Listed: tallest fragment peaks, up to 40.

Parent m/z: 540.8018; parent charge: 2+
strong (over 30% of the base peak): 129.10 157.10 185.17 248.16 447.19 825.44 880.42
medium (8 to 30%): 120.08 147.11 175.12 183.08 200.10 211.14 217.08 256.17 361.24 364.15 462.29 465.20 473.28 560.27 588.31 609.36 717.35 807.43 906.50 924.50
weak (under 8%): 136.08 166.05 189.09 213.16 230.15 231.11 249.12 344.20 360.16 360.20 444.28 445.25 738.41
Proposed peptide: [+43.0058]-LVSEFTITK (99%)
Modified residues: carbamylation on the N-terminus
Chemical formula: C49H81N11O16
Error: +2.6 ppm
Share of listed intensity explained: 67%
Cleavages seen: 8 of 8
Taxon: Homo sapiens
Neutral mass: 1079.589 Da
Labelled peaks: 147.11: y1, 248.16: y2, 361.24: y3, 462.29: y4, 609.36: y5, 738.41: y6, 825.44: y7, 924.50: y8, 157.10: b1, 256.17: b2, 230.15: y2-H2O, 444.28: y4-H2O, 807.43: y7-H2O, 906.50: y8-H2O, 129.10: a1, 189.09: internal SE-CO, 217.08: internal SE, 231.11: internal FT-H2O, 249.12: internal FT, 364.15: internal SEF, 465.20: internal SEFT, 120.08: Imm-F

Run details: organism=Homo sapiens. Recorded for this sample: clinical group: histologically normal; time: adult; material: pancreas; extract: basic reversed-phase peptide fractionation; method: basic reversed-phase fractionation, LTQ Orbitrap Elite; fraction: 16. The digest was prepared with trypsin. The method of fragmentation was HCD.